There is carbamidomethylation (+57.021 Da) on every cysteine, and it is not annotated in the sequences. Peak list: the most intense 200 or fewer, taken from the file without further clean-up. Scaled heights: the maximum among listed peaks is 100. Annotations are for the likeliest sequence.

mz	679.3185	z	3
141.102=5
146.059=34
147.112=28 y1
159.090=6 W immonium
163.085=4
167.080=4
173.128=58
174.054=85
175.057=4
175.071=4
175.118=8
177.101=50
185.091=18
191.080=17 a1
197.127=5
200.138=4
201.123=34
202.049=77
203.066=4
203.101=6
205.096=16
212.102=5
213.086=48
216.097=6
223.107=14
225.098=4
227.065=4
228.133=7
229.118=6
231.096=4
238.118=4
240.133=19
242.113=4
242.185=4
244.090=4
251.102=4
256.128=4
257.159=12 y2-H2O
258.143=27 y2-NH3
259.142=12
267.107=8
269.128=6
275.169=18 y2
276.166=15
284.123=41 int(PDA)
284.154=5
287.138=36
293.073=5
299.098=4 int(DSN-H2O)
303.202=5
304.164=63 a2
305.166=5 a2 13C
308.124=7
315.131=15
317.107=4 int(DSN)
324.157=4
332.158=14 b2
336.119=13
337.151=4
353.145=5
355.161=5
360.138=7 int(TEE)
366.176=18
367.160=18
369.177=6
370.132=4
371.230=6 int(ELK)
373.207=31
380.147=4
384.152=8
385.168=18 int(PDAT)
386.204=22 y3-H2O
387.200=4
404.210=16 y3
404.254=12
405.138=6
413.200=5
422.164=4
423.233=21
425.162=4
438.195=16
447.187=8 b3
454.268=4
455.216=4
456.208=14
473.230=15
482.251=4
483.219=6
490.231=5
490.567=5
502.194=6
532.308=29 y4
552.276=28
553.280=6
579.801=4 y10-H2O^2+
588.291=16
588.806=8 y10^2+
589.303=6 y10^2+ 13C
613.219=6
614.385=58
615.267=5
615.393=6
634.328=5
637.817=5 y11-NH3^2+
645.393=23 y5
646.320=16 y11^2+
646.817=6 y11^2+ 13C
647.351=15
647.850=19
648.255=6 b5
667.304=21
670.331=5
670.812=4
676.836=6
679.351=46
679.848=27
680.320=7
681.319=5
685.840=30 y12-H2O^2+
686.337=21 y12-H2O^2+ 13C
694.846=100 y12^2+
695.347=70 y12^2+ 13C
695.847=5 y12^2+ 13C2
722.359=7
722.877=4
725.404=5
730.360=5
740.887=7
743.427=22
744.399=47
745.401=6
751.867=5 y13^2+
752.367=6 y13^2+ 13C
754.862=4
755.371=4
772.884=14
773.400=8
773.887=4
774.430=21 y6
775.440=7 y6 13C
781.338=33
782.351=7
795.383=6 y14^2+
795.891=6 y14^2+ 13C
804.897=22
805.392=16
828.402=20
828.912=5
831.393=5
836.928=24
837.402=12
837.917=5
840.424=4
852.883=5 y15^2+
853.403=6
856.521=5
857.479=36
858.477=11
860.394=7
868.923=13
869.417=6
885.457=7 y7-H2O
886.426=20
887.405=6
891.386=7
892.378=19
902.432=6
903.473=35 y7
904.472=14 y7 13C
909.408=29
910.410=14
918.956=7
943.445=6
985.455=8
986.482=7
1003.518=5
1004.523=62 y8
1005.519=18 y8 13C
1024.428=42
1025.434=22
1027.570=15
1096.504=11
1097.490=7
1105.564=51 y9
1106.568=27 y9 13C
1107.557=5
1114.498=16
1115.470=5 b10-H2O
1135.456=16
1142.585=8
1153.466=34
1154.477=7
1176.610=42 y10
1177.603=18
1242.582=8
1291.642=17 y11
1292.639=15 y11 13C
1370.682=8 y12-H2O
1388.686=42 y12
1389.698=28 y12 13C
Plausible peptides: {"W[Dioxidation]LDSNPDATTEELKEQK": "probable, 90%"}
Molecular formula: C86H134N22O35; Calculated monoisotopic mass: 2034.9382 Da; Precursor error: -2.2 ppm; Bond coverage: 15 of 16; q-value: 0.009; Neutral mass: 2034.934 Da; Residues the ladder does not order: W1-L2

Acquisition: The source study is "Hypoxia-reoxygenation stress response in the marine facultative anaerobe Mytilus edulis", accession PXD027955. Taxonomy: Mytilus edulis. Recorded for this sample: material: digestive gland mitochondria; extract: phosphoprotein enrichment; treatment: normoxic control. The digestion used trypsin. The spectra were recorded on Q Exactive.